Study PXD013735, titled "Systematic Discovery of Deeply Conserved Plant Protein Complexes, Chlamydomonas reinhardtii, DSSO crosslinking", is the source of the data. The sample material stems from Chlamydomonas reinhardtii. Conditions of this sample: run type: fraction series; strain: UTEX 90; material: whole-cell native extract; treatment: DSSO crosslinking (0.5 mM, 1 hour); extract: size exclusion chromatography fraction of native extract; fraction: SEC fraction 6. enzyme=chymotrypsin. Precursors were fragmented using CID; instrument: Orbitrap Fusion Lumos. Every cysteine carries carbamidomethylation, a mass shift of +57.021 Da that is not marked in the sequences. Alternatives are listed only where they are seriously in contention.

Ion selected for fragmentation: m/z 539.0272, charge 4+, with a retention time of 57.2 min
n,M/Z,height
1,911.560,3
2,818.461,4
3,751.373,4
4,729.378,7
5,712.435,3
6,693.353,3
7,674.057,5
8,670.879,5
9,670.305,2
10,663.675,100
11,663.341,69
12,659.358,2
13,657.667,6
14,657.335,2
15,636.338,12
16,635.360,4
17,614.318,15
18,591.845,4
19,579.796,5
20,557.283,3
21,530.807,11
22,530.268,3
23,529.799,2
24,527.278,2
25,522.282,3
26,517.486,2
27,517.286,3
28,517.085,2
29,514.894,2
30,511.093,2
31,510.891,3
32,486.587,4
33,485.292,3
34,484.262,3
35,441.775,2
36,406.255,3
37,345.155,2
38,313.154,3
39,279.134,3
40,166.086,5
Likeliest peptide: RVNGGPAGEGLDKLHPGGQFF, probability 0.60
Observed mass: 2152.080 Da
Peak identities: 663.675 b20 3+ 13C, 663.341 b20 3+, 614.318 b19 3+, 166.086 y1, 751.373 y14 2+, 484.262 b5, 313.154 y2, 557.283 y16 3+